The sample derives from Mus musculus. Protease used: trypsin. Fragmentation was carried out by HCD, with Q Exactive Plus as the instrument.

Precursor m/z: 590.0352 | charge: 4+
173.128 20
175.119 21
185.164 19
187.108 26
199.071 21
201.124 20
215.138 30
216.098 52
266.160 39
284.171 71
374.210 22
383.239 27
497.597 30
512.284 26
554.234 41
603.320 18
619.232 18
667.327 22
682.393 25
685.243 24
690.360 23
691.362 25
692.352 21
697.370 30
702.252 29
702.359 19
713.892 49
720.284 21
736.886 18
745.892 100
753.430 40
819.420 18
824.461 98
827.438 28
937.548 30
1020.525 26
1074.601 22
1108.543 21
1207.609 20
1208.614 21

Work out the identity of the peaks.
- y2 +HK, 284.17
- y3 +V, 383.24
- y4 +E, 512.28
- y6 +AV, 682.39
- y7 +A, 753.43
- y8 +A, 824.46
- y9 +I, 937.55
- y10 +H, 1074.60
- y13^2 +TAM(ox), 697.37
- y14^2 +P, 745.89
- y14^3, 497.60
- y15^2 +F, 819.42
- b2 +SQ, 216.10
- b6, 619.23
- b7 +T, 720.28
- y2-H2O, 266.16
- y14-CH4SO^2, 713.89
- y14-H2O^2, 736.89
- b2-NH3, 199.07
- int(PTAM(ox)HI), 667.33

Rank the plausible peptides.
SQSSNDTFPTAM(ox)HIAAAVEVHK
Probability: 99%

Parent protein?
Fumarate hydratase, mitochondrial (Fh, P97807), residues 181 to 202.

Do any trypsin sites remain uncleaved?
None present.

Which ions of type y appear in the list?
y2, y3, y4, y6, y7, y8, y9, y10, y13, y14 and y15.